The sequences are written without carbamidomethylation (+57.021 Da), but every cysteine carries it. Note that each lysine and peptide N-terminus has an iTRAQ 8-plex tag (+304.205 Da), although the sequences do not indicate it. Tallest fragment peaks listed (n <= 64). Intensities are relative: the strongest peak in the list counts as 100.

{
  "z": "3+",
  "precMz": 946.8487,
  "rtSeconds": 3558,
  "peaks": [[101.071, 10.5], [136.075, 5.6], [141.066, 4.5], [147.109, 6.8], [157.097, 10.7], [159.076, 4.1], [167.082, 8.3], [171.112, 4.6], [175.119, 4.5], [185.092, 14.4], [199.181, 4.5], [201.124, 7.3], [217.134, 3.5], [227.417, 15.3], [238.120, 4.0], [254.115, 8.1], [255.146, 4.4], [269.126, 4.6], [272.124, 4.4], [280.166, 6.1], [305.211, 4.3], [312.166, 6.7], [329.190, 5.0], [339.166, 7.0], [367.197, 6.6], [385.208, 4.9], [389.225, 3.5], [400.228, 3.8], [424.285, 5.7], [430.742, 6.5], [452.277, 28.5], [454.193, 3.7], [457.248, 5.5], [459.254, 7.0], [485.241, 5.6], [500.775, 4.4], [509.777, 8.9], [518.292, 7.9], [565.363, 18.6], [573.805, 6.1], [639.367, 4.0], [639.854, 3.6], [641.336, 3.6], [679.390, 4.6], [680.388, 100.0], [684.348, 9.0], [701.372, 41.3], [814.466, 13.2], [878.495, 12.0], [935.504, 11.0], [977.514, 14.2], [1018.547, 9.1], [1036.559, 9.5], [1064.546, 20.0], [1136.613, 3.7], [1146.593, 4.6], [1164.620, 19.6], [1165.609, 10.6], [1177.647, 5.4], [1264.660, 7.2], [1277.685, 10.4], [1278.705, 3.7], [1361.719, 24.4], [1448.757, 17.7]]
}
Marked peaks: {"imm(Q)": 101.071, "imm(Y)": 136.075, "internal TG-H2O": 141.066, "internal SP-CO": 157.097, "internal TG": 159.076, "internal SP-H2O": 167.082, "y1": 175.119, "internal SP": 185.092, "internal IS": 201.124, "internal SPS-H2O": 254.115, "y2-NH3": 255.146, "internal SPS": 272.124, "tag ion": 305.211, "y3-NH3": 312.166, "y3": 329.190, "internal ISPS": 385.208, "y4": 400.228, "a1": 424.285, "b1": 452.277, "y5": 457.248, "b2": 565.363, "b3": 680.388, "y7-NH3": 684.348, "y7": 701.372, "y8": 814.466, "b5": 878.495, "b6": 935.504, "y9": 977.514, "b7-H2O": 1018.547, "b7": 1036.559, "y10": 1064.546, "a8": 1136.613, "b8-H2O": 1146.593, "b8": 1164.620, "y11": 1177.647, "y12": 1264.660, "b9": 1277.685, "y13": 1361.719, "y14": 1448.757}
Assignment: FLDPTGTQLISPSLSYLPFGAGPR [99%]
Chemical formula: C125[13C]7H204N31[15N]O37
Backbone bonds with an ion: 20 of 23
Measured neutral mass: 2837.524 Da

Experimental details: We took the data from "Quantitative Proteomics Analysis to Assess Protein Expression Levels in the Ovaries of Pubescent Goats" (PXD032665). This one is from Capra hircus. Sample conditions: strain: Anhui white goat; material: ovary; itraq mix: prepubertal and pubertal ovaries. Digestion of the proteins employed trypsin. Spectra were acquired on Q Exactive HF.